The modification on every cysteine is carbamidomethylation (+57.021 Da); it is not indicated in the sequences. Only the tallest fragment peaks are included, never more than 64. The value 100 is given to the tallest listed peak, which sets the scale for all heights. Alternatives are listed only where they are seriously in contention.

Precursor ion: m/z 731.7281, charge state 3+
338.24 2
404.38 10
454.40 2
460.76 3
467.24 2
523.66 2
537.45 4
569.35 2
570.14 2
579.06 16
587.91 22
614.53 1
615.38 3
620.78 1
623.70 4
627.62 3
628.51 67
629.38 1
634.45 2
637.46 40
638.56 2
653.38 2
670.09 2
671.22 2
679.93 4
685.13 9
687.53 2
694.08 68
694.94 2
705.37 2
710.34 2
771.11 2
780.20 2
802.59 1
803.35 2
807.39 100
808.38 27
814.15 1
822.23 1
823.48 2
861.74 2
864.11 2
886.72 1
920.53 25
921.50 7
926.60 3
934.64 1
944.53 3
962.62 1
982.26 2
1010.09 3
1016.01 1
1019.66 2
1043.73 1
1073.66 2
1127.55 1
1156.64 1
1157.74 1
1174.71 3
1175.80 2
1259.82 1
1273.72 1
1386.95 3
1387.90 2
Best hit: LVLKDPPYFTVLPGWEYR, probability 99%
Calculated monoisotopic mass: 2192.1670 Da
Assigned peaks:
y6^2+ 404.38
b4 454.40
y7^2+ 460.76
b9^2+ 537.45
b5 569.35
b10-18^2+ 579.06
b10^2+ 587.91
y15^3+ 623.70
b11-18^2+ 628.51
b11^2+ 637.46
y4 653.38
b12-18^2+ 685.13
b12^2+ 694.08
y5 710.34
b14^2+ 771.11
y6 807.39
y6 isotope 808.38
b15^2+ 864.11
y7 920.53
y7 isotope 921.50
b8 926.60
b17^2+ 1010.09
b9 1073.66
b10 1174.71
b10 isotope 1175.80
b12 1386.95
b12 isotope 1387.90

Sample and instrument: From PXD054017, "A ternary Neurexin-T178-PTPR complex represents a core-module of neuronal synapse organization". Species in the dataset: Mus musculus and Rattus norvegicus. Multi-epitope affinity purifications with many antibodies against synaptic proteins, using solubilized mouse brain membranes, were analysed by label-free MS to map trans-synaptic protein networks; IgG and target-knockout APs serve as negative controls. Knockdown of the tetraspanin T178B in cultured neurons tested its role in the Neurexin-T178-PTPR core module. Brain or neuron membrane fractions solubilized in CL-91, affinity-purified, run briefly on SDS-PAGE, lanes cut in two sections, in-gel trypsin digest; nanoLC C18, acetic acid/acetonitrile gradient, Orbitrap Elite (CID top10) or Q Exactive HF-X (HCD top25), positive mode. Recorded for this sample: material: brain membrane fraction; treatment: affinity purification with anti-NRX1A; method: Orbitrap Elite, CID top10. The digesting enzyme was trypsin. Fragmentation type: CID. The fragment scans are low resolution (about ±0.5 m/z).